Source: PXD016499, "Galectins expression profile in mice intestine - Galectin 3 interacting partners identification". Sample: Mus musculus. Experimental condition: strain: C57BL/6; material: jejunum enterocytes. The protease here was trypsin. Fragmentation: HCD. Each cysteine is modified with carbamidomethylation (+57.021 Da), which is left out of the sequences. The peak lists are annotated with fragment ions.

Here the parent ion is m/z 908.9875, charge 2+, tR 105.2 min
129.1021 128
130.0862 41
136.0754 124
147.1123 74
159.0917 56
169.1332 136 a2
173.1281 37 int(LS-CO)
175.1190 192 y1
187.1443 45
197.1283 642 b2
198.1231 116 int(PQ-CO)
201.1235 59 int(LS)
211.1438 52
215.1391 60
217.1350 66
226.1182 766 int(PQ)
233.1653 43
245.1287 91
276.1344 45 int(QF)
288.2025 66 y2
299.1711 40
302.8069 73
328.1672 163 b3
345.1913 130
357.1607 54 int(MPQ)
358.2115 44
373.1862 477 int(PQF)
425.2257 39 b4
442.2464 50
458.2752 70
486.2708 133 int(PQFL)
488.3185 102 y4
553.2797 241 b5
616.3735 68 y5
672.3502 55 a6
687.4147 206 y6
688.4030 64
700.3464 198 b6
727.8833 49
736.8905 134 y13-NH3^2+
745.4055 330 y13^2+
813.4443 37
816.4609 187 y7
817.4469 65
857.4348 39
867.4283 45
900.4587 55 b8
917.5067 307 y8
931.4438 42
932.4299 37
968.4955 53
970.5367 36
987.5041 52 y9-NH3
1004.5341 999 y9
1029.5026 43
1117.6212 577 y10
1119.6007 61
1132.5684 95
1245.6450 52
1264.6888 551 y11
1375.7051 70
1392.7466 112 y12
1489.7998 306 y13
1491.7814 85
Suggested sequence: [+26.0157]-LGMPQFLSTEAQSLLR - 85%
Precursor mass error: +2.8 ppm; Bonds covered: 13 of 15; Observed mass: 1815.960 Da